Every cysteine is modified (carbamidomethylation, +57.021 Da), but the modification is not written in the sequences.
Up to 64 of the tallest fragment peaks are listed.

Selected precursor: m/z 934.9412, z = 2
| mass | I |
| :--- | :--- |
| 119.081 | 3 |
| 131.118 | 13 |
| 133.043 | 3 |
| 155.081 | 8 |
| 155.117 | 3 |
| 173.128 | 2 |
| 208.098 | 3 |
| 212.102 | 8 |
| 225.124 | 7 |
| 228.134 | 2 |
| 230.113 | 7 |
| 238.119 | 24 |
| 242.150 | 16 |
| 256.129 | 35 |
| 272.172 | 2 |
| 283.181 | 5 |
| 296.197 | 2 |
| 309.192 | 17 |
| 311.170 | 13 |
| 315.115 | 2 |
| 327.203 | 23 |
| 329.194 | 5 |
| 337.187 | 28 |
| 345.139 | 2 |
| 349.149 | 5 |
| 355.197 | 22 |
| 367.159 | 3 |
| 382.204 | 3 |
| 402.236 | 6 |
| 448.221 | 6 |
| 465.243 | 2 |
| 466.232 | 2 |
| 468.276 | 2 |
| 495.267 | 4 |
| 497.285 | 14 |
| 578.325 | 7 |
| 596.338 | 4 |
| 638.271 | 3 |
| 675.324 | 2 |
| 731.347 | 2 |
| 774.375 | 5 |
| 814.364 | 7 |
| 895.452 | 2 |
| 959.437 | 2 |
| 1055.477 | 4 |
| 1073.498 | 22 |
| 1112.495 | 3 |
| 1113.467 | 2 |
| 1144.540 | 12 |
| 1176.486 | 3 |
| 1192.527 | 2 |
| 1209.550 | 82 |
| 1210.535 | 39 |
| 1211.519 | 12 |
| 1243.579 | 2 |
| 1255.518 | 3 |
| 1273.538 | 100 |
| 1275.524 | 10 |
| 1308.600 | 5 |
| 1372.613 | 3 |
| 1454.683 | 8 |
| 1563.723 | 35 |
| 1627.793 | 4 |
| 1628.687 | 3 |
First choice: IQPGTVPGCNNSM[Oxidation]PAGPR (prob. 0.90)
Mods: oxidation on M13
Molecular formula: C76H125N25O26S2
Theoretical neutral mass: 1867.8669 Da
Matched intensity: 44%
Bond coverage: 8 of 17
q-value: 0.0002
Order taken from the database: I1-Q2, P3-V6, G8-C9, S12-M13, P14-A15, P17-R18
Fragment matches: 272.172 (y2) | 329.194 (y3) | 497.285 (y5) | 731.347 (y7) | 959.437 (y9) | 1176.486 (y11) | 1273.538 (y12) | 814.364 (y16(2+)) | 242.150 (b2) | 596.338 (b6) | 1372.613 (b13) | 1112.495 (y11-CH4SO) | 1255.518 (y12-H2O) | 1563.723 (y16-CH4SO) | 225.124 (b2-NH3) | 578.325 (b6-H2O) | 1308.600 (b13-CH4SO) | 238.119 (internal-PGT-H2O) | 256.129 (internal-PGT) | 355.197 (internal-PGTV) | 133.043 (immonium C(cam))

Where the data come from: The sample comes from Rattus norvegicus. Experimental condition: material: primary hippocampal neurons, immunoprecipitate; time: 10 days in vitro. Proteins were digested with trypsin. Mass spectrometer: Q Exactive HF-X. Peaks come from MaxQuant's processed lists, in which most multiply charged fragments are given as 1+.